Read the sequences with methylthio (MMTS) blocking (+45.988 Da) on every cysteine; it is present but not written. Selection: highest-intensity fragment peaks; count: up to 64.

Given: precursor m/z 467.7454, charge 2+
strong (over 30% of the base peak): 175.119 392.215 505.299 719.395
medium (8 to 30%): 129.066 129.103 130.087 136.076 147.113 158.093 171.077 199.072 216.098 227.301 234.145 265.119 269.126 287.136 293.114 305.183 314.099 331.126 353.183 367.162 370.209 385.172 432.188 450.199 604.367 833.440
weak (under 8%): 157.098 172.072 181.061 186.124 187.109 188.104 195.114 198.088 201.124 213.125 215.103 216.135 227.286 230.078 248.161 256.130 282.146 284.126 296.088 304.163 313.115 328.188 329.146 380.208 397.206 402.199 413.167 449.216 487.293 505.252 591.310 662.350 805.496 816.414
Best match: TNDVISASK (firm, 99%)
Molecular formula: C38H67N11O16
Intensity explained: 50%
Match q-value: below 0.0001
Order taken from the database: none
Peak identities:
m/z 129.103: y1-18
m/z 130.087: y1-17
m/z 147.113: y1
m/z 187.109: internal DV-28
m/z 188.104: a2
m/z 198.088: b2-18
m/z 199.072: b2-17
m/z 201.124: internal IS
m/z 215.103: internal DV
m/z 216.098: b2
m/z 216.135: y2-18
m/z 230.078: internal ND
m/z 234.145: y2
m/z 305.183: y3
m/z 313.115: b3-18
m/z 314.099: b3-17
m/z 328.188: internal DVI
m/z 329.146: internal NDV
m/z 331.126: b3
m/z 392.215: y4
m/z 413.167: b4-17
m/z 487.293: y5-18
m/z 505.299: y5
m/z 604.367: y6
m/z 719.395: y7
m/z 816.414: y8-17
m/z 833.440: y8

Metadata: The sample material stems from Arabidopsis thaliana. The sample: strain: Col-0; material: seedlings, 7-day-old; extract: streptavidin pull-down of biotinylated proteins, on-bead trypsin digest. The proteins underwent trypsin digestion. The spectra come from Orbitrap Exploris 480, and fragmentation was by HCD.